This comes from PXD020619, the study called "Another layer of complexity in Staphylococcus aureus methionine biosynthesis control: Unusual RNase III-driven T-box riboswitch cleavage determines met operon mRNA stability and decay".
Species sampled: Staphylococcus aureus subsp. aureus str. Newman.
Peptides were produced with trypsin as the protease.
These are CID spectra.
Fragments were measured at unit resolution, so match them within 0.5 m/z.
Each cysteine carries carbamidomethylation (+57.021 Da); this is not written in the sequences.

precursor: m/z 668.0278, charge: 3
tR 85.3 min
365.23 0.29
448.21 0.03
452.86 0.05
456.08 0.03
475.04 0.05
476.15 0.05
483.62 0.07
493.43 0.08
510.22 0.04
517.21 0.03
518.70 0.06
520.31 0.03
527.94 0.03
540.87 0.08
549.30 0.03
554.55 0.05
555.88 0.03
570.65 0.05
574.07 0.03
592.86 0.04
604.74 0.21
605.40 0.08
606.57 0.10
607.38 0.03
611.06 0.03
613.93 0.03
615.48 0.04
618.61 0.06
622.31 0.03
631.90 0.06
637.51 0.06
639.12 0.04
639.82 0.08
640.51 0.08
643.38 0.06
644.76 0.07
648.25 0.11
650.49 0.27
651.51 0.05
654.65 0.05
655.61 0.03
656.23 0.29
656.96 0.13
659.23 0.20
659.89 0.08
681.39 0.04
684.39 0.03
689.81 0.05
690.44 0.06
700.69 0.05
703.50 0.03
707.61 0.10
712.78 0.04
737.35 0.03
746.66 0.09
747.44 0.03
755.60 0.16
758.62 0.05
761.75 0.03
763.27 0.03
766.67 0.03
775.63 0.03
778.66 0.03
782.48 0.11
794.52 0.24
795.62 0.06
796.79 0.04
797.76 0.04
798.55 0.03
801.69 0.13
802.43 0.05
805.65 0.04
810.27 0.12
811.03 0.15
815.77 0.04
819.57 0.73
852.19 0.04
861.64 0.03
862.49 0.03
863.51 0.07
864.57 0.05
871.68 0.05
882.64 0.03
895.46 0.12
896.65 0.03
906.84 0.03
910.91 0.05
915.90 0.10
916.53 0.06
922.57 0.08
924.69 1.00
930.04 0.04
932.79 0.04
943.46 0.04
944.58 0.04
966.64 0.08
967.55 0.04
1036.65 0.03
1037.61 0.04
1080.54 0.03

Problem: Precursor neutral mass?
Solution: Result 2001.062 Da; calc: (m/z − 1.00728) × 3.

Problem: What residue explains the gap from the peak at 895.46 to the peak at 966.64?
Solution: Gap: 71.18 | Match: alanine (A) | Residue mass: 71.04

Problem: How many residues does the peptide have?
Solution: Length: 18 residues.

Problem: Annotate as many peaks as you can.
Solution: y3 at 365.23, y4 at 493.43, b10^2+ at 540.87, b11^2+ at 604.74, y5 at 606.57, y5 M+1 at 607.38, b12^2+ at 648.25, y6 at 707.61, b14-H2O^2+ at 746.66, b14^2+ at 755.60, b7 or y14^2+ at 782.48, y7 at 794.52, y7 M+1 at 795.62, b15^2+ at 819.57, b8 at 895.46, b8 M+1 at 896.65, y8 at 922.57, b17^2+ at 924.69, b9 at 966.64, b9 M+1 at 967.55, y9 at 1036.65, b10 at 1080.54

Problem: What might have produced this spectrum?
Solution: THLSDLDIANQSTLQPIK[Label:13C(6)15N(2)]
Confidence: very strong
Competing matches: none

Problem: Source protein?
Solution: Formate--tetrahydrofolate ligase (fhs, A6QHR5), residues 2 to 19.

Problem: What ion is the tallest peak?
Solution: m/z 924.69 = b17^2+; the first 17 residues (THLSDLDIANQSTLQPI), charge 2+.

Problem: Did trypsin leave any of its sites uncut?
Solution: None were missed.

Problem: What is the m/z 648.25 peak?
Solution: Identity of m/z 648.25: b12^2+ - the first 12 residues (THLSDLDIANQS), charge 2+.